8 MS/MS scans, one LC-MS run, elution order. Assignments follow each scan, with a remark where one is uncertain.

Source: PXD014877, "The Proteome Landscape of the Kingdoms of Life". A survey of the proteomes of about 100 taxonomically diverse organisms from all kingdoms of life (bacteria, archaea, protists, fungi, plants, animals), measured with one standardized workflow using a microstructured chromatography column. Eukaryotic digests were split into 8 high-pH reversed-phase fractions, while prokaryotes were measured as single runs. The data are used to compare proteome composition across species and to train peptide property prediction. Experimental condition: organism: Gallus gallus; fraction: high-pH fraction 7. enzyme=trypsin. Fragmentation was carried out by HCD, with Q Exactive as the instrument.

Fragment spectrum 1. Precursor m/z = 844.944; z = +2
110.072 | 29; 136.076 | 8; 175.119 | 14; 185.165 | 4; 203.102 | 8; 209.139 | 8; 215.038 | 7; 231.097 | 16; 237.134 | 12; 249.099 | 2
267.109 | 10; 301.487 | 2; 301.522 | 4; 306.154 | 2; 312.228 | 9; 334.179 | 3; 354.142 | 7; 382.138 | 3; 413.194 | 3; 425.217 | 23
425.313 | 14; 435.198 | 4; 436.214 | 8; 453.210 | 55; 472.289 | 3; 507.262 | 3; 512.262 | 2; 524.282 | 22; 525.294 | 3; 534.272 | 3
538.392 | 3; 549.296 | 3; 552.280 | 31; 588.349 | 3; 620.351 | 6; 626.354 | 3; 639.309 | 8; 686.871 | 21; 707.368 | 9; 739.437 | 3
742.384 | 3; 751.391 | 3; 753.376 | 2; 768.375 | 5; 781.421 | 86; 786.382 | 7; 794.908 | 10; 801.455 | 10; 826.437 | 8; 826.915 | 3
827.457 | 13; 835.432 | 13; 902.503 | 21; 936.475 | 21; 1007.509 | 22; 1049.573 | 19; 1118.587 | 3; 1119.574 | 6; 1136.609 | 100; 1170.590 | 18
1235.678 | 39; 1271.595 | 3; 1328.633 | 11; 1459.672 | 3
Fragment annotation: {"y1 +R": 175.119, "y5": 588.349, "y7 +NV": 801.455, "y8 +T": 902.503, "y9 +F": 1049.573, "y9^2": 525.294, "y10 +S": 1136.609, "y11 +V": 1235.678, "y12^2 +H": 686.871, "y13^2 +E": 751.391, "y14^2 +S": 794.908, "b4": 453.210, "b5 +V": 552.280, "b6 +S": 639.309, "b7 +F": 786.382, "y10-H2O": 1118.587, "y10-NH3": 1119.574, "y13-H2O^2": 742.384, "b4-H2O": 435.198, "b5-H2O": 534.272, "b7-H2O": 768.375, "a4": 425.217, "a5": 524.282, "precursor-H2O^2": 835.432, "int(HV-CO)": 209.139, "int(HV)": 237.134, "int(EH-H2O)": 249.099, "int(EH)": 267.109, "int(VSF)": 334.179, "int(SEH)": 354.142, "immonium H": 110.072}
Likeliest peptide: VSEHVSFTNVNSIVR selected as M+1
Confidence in the match: near certain
PTMs: none

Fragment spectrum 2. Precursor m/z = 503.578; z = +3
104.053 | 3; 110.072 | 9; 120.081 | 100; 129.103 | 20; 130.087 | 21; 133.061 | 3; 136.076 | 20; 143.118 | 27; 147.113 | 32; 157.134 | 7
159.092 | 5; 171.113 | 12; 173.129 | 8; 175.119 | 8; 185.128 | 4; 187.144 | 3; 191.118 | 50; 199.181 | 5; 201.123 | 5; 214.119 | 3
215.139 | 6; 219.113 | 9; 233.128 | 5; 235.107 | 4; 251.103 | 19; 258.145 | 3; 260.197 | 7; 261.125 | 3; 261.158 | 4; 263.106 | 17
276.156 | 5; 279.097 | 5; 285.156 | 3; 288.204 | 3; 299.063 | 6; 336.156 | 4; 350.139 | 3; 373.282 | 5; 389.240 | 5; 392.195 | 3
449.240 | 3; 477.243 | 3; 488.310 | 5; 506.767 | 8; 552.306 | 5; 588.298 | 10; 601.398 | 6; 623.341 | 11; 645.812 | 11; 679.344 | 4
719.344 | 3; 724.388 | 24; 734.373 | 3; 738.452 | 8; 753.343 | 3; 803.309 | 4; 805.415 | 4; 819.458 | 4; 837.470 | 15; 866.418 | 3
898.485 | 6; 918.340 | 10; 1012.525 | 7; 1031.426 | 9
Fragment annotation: {"y1 +K": 147.113, "y2 +I": 260.197, "y3 +L": 373.282, "y3^2": 187.144, "y4 +D": 488.310, "y5 +L": 601.398, "y6 +H": 738.452, "y7 +C[+57.0215]": 898.485, "y8 +N": 1012.525, "y8^2": 506.767, "y9^2 +Y": 588.298, "y10^2 +D": 645.812, "y11^2 +F": 719.344, "b2 +AF": 219.113, "y1-H2O": 129.103, "y1-NH3": 130.087, "a2": 191.118, "int(FD-CO)": 235.107, "int(DY-CO)": 251.103, "int(FD)": 263.106, "int(DY)": 279.097, "immonium H": 110.072, "immonium F": 120.081, "immonium Y": 136.076}
Likeliest peptide: AFDYNC[+57.0215]HLDLIK
Confidence in the match: near certain
PTMs: carbamidomethylation on C6

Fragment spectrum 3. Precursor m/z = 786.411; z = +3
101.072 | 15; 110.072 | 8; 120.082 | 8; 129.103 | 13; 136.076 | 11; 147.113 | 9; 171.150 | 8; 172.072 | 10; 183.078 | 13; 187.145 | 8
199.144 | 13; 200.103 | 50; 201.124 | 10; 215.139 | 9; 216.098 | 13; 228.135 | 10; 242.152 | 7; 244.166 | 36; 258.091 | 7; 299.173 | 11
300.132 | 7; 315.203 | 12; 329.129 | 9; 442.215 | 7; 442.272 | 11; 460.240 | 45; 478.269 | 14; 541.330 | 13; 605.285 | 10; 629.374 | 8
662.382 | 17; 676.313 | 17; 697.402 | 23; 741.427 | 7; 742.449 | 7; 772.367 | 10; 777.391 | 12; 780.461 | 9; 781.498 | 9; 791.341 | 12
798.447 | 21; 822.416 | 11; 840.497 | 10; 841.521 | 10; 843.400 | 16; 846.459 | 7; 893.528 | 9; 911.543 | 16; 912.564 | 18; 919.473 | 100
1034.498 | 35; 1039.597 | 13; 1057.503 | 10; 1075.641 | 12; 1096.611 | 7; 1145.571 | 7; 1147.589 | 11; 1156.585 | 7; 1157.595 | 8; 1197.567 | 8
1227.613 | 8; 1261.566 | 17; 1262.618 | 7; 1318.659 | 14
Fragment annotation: {"y1 +K": 147.113, "y2 +P": 244.166, "y3 +A": 315.203, "y4 +Y": 478.269, "y6 +AL": 662.382, "y7 +C[+57.0215]": 822.416, "y8 +P": 919.473, "y8^2": 460.240, "y9 +D": 1034.498, "y10 +L": 1147.589, "y12 +GN": 1318.659, "b2 +AQ": 200.103, "b3 +V": 299.173, "b7": 697.402, "b8 +T": 798.447, "b9 +L": 911.543, "b10 +Q": 1039.597, "b11 +G": 1096.611, "y1-H2O": 129.103, "b2-NH3": 183.078, "b9-H2O": 893.528, "int(GN)": 172.072, "int(TL-CO)": 187.145, "int(VT)": 201.124, "int(TL)": 215.139, "int(QV)": 228.135, "int(LQ)": 242.152, "int(PC[+57.0215])": 258.091, "int(QGN)": 300.132, "int(PC[+57.0215]A)": 329.129, "int(PC[+57.0215]AL)": 442.215, "int(PC[+57.0215]ALYA)": 676.313, "immonium Q": 101.072, "immonium Y": 136.076}
Likeliest peptide: AQVGK[+57.0215]GVTLQGNLDPC[+57.0215]ALYAPK
Confidence in the match: likely

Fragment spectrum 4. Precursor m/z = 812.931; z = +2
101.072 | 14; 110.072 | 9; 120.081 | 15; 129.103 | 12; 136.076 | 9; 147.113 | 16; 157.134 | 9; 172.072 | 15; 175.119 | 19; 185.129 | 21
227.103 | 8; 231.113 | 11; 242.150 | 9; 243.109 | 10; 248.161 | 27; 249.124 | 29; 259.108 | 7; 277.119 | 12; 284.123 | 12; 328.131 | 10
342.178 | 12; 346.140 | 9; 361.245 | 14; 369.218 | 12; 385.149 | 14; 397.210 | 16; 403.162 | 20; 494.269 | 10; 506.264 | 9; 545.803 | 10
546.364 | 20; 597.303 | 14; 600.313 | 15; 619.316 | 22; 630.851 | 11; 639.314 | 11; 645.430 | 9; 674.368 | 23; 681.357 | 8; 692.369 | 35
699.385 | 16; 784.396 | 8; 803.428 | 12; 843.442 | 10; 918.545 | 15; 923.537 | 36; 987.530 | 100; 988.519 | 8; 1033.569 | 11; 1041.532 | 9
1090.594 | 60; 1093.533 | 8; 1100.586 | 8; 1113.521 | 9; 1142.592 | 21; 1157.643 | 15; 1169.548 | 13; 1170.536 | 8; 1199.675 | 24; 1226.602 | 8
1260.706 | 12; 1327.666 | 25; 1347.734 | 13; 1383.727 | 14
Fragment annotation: {"y1 +R": 175.119, "y4 +YVY": 600.313, "y5 +V": 699.385, "y8 +DNI": 1041.532, "y9 +T": 1142.592, "y11 +GQ": 1327.666, "b2 +IA": 185.129, "b7-H2O": 681.357, "a2": 157.134, "immonium Q": 101.072, "immonium Y": 136.076}
Likeliest peptide: IAIGQTDNIVYVYR
Confidence in the match: very likely
PTMs: none

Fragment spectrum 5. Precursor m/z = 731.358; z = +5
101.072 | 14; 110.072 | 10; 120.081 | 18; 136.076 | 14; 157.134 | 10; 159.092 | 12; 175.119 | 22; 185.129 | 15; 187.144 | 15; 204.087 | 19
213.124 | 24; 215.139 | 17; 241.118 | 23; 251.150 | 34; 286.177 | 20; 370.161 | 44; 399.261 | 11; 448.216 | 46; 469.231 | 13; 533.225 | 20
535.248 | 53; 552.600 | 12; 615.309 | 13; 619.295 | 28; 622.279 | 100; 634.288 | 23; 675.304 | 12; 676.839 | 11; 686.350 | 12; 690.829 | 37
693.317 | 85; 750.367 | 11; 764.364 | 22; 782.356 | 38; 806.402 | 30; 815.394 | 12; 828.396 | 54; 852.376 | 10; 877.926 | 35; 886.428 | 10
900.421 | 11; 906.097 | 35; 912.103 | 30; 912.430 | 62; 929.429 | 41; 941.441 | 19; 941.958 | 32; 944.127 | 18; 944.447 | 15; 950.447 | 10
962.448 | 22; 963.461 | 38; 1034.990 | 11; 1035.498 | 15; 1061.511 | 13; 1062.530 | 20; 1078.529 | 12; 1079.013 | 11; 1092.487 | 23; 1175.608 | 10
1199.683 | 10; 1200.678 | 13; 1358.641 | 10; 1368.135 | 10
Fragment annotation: {"y1 +R": 175.119, "y4 +GTD": 448.216, "y5 +S": 535.248, "y6 +S": 622.279, "y7 +A": 693.317, "y8 +L": 806.402, "b2 +LH": 251.150, "b10^2": 634.288, "b11^2 +I": 690.829, "b12^2 +F": 764.364, "b13^2 +Q": 828.396, "b13^3": 552.600, "b14^2 +V": 877.926, "b15^2 +Q": 941.958, "b16^2 +W": 1034.990, "y7-H2O": 675.304, "y17-NH3^2": 941.441, "b22-H2O^2": 1358.641, "int(LA-CO)": 157.134, "int(LA)": 185.129, "int(TI-CO)": 187.144, "int(TI)": 215.139, "int(TILA)": 399.261, "immonium Q": 101.072, "immonium H": 110.072, "immonium F": 120.081, "immonium W": 159.092, "b16^2+i": 1035.498}
Likeliest peptide: LHSFESHK[+57.0215]DEIFQVQWSPHNETILASSGTDR
Confidence in the match: long shot
Lower-ranked matches: LHSFESH[+57.0215]KDEIFQVQWSPHNETILASSGTDR (long shot)
The peaks do not settle the modification site.

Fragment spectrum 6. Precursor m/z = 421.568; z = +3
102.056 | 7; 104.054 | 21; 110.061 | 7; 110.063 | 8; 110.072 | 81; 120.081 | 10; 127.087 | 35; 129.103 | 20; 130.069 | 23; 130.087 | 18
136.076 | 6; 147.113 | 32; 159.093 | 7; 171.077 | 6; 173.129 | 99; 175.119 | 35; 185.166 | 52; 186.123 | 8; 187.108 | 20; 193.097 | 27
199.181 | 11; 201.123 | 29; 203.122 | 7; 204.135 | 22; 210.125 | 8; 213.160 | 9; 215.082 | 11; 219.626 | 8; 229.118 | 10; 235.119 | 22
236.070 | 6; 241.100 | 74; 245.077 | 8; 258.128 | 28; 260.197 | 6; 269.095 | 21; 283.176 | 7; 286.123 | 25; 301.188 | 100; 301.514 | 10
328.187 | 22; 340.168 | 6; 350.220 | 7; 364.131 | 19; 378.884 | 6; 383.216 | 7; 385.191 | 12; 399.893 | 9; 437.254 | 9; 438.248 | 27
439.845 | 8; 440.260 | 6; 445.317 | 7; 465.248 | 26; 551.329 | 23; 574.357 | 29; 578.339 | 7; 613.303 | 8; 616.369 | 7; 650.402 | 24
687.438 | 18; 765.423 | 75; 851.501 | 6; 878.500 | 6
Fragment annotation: {"y1 +K": 147.113, "y2 +G": 204.135, "y3 +P": 301.188, "y4 +H": 438.248, "y4^2": 219.626, "y5 +L": 551.329, "y6 +V": 650.402, "y7 +D": 765.423, "y7^2": 383.216, "y8 +I": 878.500, "b2 +[+26.0157]-QM": 286.123, "b3 +V": 385.191, "b5 +ID": 613.303, "y1-H2O": 129.103, "y1-NH3": 130.087, "y2-H2O": 186.123, "y2-NH3": 187.108, "y3-H2O": 283.176, "b2-NH3": 269.095, "a1": 127.087, "a2": 258.128, "int(VI-CO)": 185.166, "int(ID-CO)": 201.123, "int(VI)": 213.160, "int(ID)": 229.118, "int(HP)": 235.119, "int(VID)": 328.187, "int(VLH)": 350.220, "int(DVLH)": 465.248, "immonium M": 104.054, "immonium H": 110.072}
Likeliest peptide: [+26.0157]-QMVIDVLHPGK
Confidence in the match: very likely
PTMs: an acetaldehyde adduct on the N-terminus

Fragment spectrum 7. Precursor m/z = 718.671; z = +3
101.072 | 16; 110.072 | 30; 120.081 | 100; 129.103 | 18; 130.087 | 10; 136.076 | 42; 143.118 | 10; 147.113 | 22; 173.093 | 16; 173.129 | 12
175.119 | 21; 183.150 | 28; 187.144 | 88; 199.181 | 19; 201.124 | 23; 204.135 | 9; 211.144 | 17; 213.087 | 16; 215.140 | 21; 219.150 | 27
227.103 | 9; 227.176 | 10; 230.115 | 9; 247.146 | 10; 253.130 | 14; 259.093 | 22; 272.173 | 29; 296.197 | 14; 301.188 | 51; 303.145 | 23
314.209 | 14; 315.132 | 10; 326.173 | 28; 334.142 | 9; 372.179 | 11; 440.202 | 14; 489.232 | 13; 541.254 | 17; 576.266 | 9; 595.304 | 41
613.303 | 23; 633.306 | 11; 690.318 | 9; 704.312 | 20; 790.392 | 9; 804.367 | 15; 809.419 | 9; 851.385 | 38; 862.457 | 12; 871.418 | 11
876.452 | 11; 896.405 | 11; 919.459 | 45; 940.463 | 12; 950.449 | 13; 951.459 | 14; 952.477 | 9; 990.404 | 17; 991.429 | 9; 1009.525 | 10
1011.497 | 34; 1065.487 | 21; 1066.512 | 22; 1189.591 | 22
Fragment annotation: {"y2 +HF": 303.145, "y3 +H": 440.202, "y4 +T": 541.254, "y5 +Y": 704.312, "y6 +F": 851.385, "y7 +V": 950.449, "y8 +D": 1065.487, "b2 +TL": 215.140, "b7": 790.392, "a2": 187.144, "int(PLD)": 326.173, "int(PLDY)": 489.232, "int(PLDYS)": 576.266, "immonium H": 110.072, "immonium F": 120.081, "immonium Y": 136.076, "y7+i": 951.459}
Likeliest peptide: TLPLDYSNNADVFYTHHF
Confidence in the match: near certain
PTMs: none

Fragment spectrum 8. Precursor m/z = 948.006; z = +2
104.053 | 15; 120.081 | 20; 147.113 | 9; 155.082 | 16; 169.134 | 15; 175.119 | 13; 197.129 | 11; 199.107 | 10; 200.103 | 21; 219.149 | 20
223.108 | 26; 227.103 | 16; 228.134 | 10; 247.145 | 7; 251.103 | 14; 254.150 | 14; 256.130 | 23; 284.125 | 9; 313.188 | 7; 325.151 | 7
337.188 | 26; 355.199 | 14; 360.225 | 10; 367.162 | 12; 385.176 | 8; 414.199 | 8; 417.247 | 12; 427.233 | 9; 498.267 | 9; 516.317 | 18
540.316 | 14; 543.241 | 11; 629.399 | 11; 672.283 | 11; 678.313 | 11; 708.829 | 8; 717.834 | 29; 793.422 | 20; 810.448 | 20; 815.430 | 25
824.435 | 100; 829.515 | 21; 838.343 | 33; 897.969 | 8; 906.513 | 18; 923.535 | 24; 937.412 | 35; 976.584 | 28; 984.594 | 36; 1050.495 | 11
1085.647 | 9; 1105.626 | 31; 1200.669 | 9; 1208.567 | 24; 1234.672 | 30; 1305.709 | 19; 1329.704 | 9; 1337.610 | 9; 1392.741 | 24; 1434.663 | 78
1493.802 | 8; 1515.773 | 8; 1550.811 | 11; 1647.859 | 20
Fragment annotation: {"y1 +R": 175.119, "y3 +IE": 417.247, "y4 +V": 516.317, "y5 +I": 629.399, "y7 +SL": 829.515, "y8 +F": 976.584, "y9 +E": 1105.626, "y10 +E": 1234.672, "y11 +A": 1305.709, "y12 +S": 1392.741, "y13 +T": 1493.802, "y14 +G": 1550.811, "y15 +P": 1647.859, "y15^2": 824.435, "y16^2 +F": 897.969, "b2 +VF": 247.145, "y15-H2O^2": 815.430, "a2": 219.149, "int(PGT)": 256.130, "int(PGTSA)": 414.199, "int(PGTSAE)": 543.241, "immonium F": 120.081}
Likeliest peptide: VFPGTSAEEFSLIVIER selected as M+1
Confidence in the match: near certain
PTMs: none